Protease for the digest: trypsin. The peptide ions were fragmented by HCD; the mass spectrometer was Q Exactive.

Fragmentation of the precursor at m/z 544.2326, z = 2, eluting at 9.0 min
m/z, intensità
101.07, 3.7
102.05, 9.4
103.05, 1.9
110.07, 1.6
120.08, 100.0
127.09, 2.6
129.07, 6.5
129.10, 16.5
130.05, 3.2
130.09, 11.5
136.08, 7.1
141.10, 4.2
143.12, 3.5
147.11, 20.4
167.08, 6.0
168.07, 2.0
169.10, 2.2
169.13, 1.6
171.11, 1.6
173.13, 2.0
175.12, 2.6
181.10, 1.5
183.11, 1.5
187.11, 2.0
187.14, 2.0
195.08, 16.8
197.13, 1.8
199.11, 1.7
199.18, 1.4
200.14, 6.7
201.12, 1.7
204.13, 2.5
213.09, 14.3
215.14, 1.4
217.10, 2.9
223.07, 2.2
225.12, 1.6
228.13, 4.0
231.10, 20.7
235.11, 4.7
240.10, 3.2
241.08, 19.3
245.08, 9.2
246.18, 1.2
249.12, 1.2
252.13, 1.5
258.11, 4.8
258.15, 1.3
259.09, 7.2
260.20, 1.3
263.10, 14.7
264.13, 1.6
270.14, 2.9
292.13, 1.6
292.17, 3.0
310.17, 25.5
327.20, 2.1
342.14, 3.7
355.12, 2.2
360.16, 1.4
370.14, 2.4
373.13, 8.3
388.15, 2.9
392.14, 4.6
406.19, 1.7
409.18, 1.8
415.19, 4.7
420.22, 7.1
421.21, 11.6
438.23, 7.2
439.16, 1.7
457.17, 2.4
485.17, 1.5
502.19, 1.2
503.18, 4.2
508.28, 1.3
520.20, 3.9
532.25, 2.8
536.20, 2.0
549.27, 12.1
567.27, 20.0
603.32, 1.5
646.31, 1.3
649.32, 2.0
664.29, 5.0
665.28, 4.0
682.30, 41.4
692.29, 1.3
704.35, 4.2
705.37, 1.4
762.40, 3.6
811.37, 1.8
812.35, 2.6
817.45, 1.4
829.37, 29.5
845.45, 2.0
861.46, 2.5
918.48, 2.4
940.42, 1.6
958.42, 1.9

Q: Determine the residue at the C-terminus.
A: That is lysine (K).

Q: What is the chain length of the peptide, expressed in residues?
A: Length: 8 residues.

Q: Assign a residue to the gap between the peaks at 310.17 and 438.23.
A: Gap of 128.06 observed, consistent with residue mass 128.06 for glutamine (Q).

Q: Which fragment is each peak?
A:
mz,ion
147.11,y1+ +K
310.17,y2+ +Y
438.23,y3+ +Q
567.27,y4+ +E
682.30,y5+ +D
829.37,y6+ +F
415.19,y6++
958.42,y7+ +E
259.09,b2+ +EE
129.10,y1-H2O+
130.09,y1-NH3+
292.17,y2-H2O+
420.22,y3-H2O+
421.21,y3-NH3+
549.27,y4-H2O+
664.29,y5-H2O+
665.28,y5-NH3+
812.35,y6-NH3+
406.19,y6-H2O++
241.08,b2-H2O+
388.15,b3-H2O+
503.18,b4-H2O+
102.05,a1+
231.10,a2+
235.11,FD-CO internal
240.10,EQ-H2O internal
245.08,DE internal
258.11,EQ internal
263.10,FD internal
264.13,QY-CO internal
292.13,QY internal
355.12,DEQ-H2O internal
373.13,DEQ internal
392.14,EFD internal
520.20,FDEQ internal
101.07,Imm-Q
120.08,Imm-F
136.08,Imm-Y

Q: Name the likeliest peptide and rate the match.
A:
#1 EEFDEQYK (almost certain)

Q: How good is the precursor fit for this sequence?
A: Referenced to the computed m/z of 544.2326, the error is +0.1 ppm.

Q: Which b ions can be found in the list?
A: b2.